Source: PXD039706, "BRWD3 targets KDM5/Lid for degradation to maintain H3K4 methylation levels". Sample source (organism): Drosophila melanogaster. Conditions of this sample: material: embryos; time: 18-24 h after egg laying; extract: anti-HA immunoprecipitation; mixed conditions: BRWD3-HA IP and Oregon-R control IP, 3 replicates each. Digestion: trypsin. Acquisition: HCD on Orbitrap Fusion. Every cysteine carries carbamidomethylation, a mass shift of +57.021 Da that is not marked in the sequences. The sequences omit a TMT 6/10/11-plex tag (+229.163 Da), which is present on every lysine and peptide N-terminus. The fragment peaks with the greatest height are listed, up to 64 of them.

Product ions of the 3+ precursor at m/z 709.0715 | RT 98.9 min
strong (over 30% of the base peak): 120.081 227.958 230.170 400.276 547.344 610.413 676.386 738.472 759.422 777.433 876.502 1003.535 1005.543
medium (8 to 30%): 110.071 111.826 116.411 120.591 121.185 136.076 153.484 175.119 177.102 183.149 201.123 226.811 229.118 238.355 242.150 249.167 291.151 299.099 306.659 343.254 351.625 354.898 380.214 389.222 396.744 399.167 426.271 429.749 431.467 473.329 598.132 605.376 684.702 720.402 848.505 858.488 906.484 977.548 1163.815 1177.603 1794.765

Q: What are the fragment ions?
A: 175.119: y1; 605.376: y5; 720.402: y6; 906.484: y7; 1003.535: y8; 1177.603: y10; 343.254: b1; 400.276: b2; 610.413: b4; 738.472: b5; 399.167: internal PWD; 120.081: immonium F; 230.170: intact tag

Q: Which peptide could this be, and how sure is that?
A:
1. LGPLQPLSSPWDVAIFR, 99%

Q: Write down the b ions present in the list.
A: b1, b2, b4 and b5.

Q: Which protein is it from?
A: RE33981p (anon-EST:Posey268, Q9W5T4), residues 331 to 347.

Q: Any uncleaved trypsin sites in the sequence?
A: Missed sites: 0.

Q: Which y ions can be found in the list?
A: y1, y5, y6, y7, y8 and y10.